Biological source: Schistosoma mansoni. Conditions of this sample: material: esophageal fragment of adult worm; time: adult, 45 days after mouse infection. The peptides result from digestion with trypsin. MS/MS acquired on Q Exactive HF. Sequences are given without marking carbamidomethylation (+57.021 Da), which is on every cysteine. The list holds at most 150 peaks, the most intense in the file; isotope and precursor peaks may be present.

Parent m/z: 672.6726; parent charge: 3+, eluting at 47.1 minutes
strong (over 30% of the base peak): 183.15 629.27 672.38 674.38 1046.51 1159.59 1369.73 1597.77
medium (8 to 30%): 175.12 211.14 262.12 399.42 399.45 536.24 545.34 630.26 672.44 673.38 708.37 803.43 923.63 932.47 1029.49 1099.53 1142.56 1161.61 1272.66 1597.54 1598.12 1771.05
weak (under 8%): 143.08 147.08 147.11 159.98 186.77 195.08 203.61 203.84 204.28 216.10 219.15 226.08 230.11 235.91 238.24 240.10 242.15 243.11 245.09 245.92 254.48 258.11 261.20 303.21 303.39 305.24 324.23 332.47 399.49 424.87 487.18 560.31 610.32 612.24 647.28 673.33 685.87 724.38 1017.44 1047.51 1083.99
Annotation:
1159.59	y9
1046.51	y8
1369.73	y11
629.27	b5-H2O
674.38	y5
183.15	int(PI-CO)
175.12	y1
803.43	y6
211.14	int(PI)
1142.56	y9-NH3
545.34	y4
1029.49	y8-NH3
262.12	int(FN)
1272.66	y10
932.47	y7
230.11	a2
243.11	int(NQ)
303.21	y2
258.11	b2
647.28	b5
240.10	b2-H2O
1047.51	y8 13C
324.23	int(PII)
Likeliest peptide: QEFNQPIINEEEELKR
Estimated probability: 99%
Modifications: none | Bond coverage: 11 of 15 | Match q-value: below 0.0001 | Protein: Laminin subunit alpha-1 (A0A5K4FDV5) | Protein's organism: Schistosoma mansoni | Order taken from the database: Q1-E2, F3-Q5, E13-L14